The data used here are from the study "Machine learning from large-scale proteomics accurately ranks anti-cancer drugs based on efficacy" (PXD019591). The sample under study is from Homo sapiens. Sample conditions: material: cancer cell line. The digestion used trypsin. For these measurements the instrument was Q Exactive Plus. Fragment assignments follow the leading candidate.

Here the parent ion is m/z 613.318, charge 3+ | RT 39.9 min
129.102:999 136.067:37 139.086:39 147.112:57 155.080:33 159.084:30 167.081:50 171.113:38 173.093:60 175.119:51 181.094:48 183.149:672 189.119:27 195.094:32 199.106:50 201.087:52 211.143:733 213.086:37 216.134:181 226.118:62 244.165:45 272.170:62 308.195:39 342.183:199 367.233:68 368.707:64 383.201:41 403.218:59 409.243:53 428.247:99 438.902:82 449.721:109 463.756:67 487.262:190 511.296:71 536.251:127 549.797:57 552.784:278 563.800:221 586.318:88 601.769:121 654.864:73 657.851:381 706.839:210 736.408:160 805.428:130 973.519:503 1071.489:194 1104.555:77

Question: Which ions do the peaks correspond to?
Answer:
189.12: y2 +AV
383.20: y4 +GH
511.30: y5 +K
736.41: y7 +PQ
368.71: y7++
1071.49: y10 +PAS(ph)
536.25: y10++
601.77: y11++ +M
706.84: y13++ +PI
216.13: b2 +SK
171.11: y2-H2O
805.43: y8-H3PO4
403.22: y8-H3PO4++
973.52: y10-H3PO4
487.26: y10-H3PO4++
1104.56: y11-H3PO4
552.78: y11-H3PO4++
657.85: y13-H3PO4++
199.11: b2-NH3
409.24: b4-NH3
183.15: int PI-CO
211.14: int PI
226.12: int PQ
308.20: int PIP
342.18: int PIM

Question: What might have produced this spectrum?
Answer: SKPIPIMPAS(ph)PQKGHAV 0.99

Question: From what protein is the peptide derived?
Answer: Dynamin-1-like protein (DNM1L, O00429), residues 607 to 623.